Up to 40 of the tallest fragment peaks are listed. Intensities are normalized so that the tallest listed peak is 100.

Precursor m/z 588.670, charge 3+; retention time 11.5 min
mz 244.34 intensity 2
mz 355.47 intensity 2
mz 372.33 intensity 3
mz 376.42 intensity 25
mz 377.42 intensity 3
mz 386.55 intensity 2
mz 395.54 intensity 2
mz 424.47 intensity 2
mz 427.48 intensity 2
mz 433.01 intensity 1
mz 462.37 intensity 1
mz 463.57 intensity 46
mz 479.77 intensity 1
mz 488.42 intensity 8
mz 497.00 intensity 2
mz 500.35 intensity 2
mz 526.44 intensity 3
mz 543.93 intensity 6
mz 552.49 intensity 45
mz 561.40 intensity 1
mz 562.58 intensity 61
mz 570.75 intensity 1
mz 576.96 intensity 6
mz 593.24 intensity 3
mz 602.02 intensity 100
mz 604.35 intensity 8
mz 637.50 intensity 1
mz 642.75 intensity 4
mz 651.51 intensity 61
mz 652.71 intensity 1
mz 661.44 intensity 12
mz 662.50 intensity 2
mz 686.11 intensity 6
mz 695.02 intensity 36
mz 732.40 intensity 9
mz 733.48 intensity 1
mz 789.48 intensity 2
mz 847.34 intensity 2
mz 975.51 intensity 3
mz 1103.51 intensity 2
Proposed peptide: [TMT6plex]-SSTVQDQQVVSK[TMT6plex]
Confidence: 99%
Runners-up: none in contention
Modifications: a TMT 6/10/11-plex tag on the N-terminus and a TMT 6/10/11-plex tag on K12 | Elemental formula: C69[13C]8H132N18[15N]2O26 | Explained intensity: 89% | Bonds covered: 8 of 11 | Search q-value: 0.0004 | Protein: Actin-binding protein WASF3 (WASF3, Q9UPY6) | Protein positions: 103-114 | Organism: Homo sapiens
Explained peaks:
| m/z | ion |
|---|---|
| 376.42 | y1+ |
| 377.42 | y1+ isotope |
| 424.47 | b6++ |
| 463.57 | y2+ |
| 488.42 | b7++ |
| 552.49 | b8++ |
| 562.58 | y3+ |
| 602.02 | b9++ |
| 604.35 | b4+ |
| 651.51 | b10++ |
| 661.44 | y4+ |
| 662.50 | y4+ isotope |
| 686.11 | b11-H2O++ |
| 695.02 | b11++ |
| 732.40 | b5+ |
| 733.48 | b5+ isotope |
| 847.34 | b6+ |
| 975.51 | b7+ |

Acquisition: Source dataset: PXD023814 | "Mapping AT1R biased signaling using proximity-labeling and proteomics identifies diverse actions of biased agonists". Biological source: Homo sapiens. The sample: material: cells (streptavidin-enriched proximity-labeled proteins); genotype: doxycycline-inducible AT1R-APEX overexpression; extract: biotin-streptavidin enrichment; method: TMT multiplexed labeling, Orbitrap. Digestion enzyme: trypsin. Ion dissociation was performed by CID. Fragment tolerance: 0.5 m/z.